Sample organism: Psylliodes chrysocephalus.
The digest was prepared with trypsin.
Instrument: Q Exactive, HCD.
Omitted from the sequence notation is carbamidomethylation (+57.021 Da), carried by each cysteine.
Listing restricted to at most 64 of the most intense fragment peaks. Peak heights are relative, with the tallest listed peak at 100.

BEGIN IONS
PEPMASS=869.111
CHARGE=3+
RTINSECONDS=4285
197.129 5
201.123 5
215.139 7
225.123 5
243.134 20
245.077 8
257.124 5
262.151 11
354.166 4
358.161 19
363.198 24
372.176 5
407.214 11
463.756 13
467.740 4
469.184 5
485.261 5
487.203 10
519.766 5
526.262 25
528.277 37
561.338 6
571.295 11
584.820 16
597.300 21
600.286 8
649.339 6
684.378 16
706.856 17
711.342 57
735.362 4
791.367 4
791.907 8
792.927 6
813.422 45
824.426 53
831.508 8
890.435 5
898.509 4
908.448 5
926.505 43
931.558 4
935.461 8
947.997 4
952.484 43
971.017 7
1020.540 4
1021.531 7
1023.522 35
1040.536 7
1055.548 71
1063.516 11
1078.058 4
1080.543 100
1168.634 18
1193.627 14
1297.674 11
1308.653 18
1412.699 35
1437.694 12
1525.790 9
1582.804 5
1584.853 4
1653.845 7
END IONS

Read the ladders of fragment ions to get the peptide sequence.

The precursor ion at m/z 869.111 carries charge 3+, so its neutral mass is 2604.311 Da.

y ions in order from the C-terminus, measured from water plus a proton (19.018):
y2 262.151: +243.133 = maybe D + K, or R + S; order not shown
y3 363.198: +101.047 = T
y4 526.262: +163.064 = Y
y5 597.300: +71.038 = A
y6 711.342: +114.042 = N
y7 824.426: +113.084 = L/I
y8 952.484: +128.058 = Q
y9 1023.522: +71.038 = A
y10 1080.543: +57.021 = G
y11 1193.627: +113.084 = L/I
y12 1308.653: +115.026 = D
y13 1437.694: +129.041 = E
Subtracting the last y ion from MH+: 1167.62 = a gap, left open

Take a proton (1.007) as the start and read the b series from the N-terminus:
b(n) 571.295: +570.288 = a gap, left open
b(n) 684.378: +113.083 = L/I
b(n) 813.422: +129.044 = E
b(n) 926.505: +113.083 = L/I
b(n) 1055.548: +129.043 = E
b(n) 1168.634: +113.086 = L/I
b(n) 1297.674: +129.040 = E
b(n) 1412.699: +115.025 = D
b(n) 1525.790: +113.091 = L/I
b(n) 1582.804: +57.014 = G
b(n) 1653.845: +71.041 = A

Together the steps give (570.288 Da)LELELEDLGAQLNAYT(243.133 Da), with each open stretch written as its mass. Read L as L or I.

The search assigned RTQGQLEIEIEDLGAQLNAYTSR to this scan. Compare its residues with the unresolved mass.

570.288: RTQGQ, 570.287 by calculation
243.133: SR, 243.133 by calculation
Calculated mass 2604.314 Da; observed 2604.311 Da.

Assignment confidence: confident
Peaks accounted for:
- 215.139: LE-CO internal
- 225.123: LE-H2O internal
- 243.134: LE internal
- 245.077: ED internal
- 257.124: GAQ internal
- 262.151: y2
- 354.166: EIE-H2O internal
- 358.161: IED internal
- 363.198: y3
- 372.176: EIE internal
- 407.214: b7++
- 463.756: b8++
- 467.740: y8-H2O++
- 485.261: LEIE internal
- 487.203: EIED internal
- 519.766: b9-NH3++
- 526.262: y4
- 528.277: b9++
- 571.295: b5
- 584.820: b10++
- 597.300: y5
- 649.339: b11++
- 684.378: b6
- 706.856: b12++
- 711.342: y6
- 791.907: b14++
- 813.422: b7
- 824.426: y7
- 898.509: a8
- 926.505: b8
- 935.461: y8-NH3
- 947.997: b17++
- 952.484: y8
- 1023.522: y9
- 1040.536: b19++
- 1055.548: b9
- 1063.516: y10-NH3
- 1080.543: y10
- 1168.634: b10
- 1193.627: y11
- 1297.674: b11
- 1308.653: y12
- 1412.699: b12
- 1437.694: y13
- 1525.790: b13
- 1582.804: b14
- 1653.845: b15